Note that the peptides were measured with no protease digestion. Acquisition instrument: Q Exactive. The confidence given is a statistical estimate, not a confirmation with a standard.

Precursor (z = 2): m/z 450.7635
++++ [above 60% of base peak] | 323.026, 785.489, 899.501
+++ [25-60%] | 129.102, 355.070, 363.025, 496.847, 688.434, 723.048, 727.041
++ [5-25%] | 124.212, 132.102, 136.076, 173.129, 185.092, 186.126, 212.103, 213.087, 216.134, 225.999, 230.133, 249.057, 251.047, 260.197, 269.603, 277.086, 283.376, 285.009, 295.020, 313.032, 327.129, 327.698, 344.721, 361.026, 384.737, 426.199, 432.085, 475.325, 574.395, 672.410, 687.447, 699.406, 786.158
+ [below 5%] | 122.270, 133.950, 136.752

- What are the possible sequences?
  DPNVSKKL
How sure: 99%

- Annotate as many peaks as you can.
  132.102 = y1 | 185.092 = a2 | 213.087 = b2 | 260.197 = y2 | 327.129 = b3 | 344.721 = y6^2 | 384.737 = y7-NH3^2 | 426.199 = b4 | 475.325 = y4 | 574.395 = y5 | 688.434 = y6 | 785.489 = y7

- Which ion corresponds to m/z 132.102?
  The peak at m/z 132.102 comes from y1, that is, the last residue (L), charge 1+.

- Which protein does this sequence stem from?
  FERM domain-containing protein 4A (FRMD4A, Q9P2Q2), residues 485 to 492.

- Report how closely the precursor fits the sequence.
  Calculation gives m/z 450.7611, hence an error of +5.3 ppm.

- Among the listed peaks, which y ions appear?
  y1, y2, y4, y5, y6 and y7.